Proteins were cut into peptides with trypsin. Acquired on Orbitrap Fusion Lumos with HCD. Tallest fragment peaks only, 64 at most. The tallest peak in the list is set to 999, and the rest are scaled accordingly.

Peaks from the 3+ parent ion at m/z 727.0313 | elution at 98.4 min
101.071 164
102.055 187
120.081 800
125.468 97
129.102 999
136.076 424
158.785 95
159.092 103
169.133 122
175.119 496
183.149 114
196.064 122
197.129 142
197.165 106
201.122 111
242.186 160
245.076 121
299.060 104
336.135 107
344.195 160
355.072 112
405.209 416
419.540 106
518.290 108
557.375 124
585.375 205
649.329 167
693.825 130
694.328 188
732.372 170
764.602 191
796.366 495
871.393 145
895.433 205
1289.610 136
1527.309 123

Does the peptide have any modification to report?
The answer is yes: oxidation on M13.

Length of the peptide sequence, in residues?
Peptide length = 18 residues.

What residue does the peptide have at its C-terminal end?
R, arginine.

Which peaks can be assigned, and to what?
175.119 -> y1; 405.209 -> y3; 518.290 -> y4; 649.329 -> y5; 796.366 -> y6; 895.433 -> y7; 871.393 -> y14²⁺; 242.186 -> b2; 585.375 -> b5; 732.372 -> y6-CH4SO; 169.133 -> PV-CO internal; 197.129 -> PV internal; 245.076 -> DE internal; 344.195 -> PVF internal; 101.071 -> Q immonium; 102.055 -> E immonium; 120.081 -> F immonium

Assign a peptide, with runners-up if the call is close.
* KLPVFPTQDEEVM(+15.99)MLTER, probability 0.95

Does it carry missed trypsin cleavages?
Uncut after K1; total 1.

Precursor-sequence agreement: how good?
The expected m/z is 727.0306, making the error +0.9 ppm.